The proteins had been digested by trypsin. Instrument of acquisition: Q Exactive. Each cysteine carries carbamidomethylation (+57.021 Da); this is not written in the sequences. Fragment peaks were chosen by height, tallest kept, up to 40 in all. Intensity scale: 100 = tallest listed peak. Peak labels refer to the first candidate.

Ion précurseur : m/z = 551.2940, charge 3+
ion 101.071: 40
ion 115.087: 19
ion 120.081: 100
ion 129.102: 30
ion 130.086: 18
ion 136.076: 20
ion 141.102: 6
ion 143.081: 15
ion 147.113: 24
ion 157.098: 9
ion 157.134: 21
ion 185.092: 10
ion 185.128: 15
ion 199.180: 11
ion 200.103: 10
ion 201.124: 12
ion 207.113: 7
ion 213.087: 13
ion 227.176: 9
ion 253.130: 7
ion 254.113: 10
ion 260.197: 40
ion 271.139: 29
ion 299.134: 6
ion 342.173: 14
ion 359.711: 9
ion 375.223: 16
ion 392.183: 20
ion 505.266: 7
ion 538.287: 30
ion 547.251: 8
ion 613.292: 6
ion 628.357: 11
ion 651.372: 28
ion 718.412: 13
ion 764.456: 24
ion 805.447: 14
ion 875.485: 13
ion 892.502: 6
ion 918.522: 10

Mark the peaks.
y1	147.113
y2	260.197
y3	375.223
y4	538.287
y5	651.372
y6	764.456
b2	143.081
b3	271.139
b4	342.173
b7	613.292
y1-H2O	129.102
y1-NH3	130.086
y7-NH3	875.485
b3-H2O	253.130
b3-NH3	254.113
a2	115.087
int(PS-CO)	157.098
int(PS)	185.092
int(LL-CO)	199.180
int(AQ)	200.103
int(LL)	227.176
int(LYD)	392.183
int(LLYD)	505.266
int(PSSFQ)	547.251
imm. Q	101.071
imm. F	120.081
imm. Y	136.076

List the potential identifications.
AAQAPSSFQLLYDLK
Confidence: firm, 99%

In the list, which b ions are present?
b2, b3, b4 and b7.

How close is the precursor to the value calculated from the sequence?
Theoretical m/z 551.2945; mass error -0.9 ppm.

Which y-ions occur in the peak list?
y1, y2, y3, y4, y5 and y6.

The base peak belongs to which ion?
The ion at m/z 120.081 is imm. F, corresponding to the immonium ion of phenylalanine.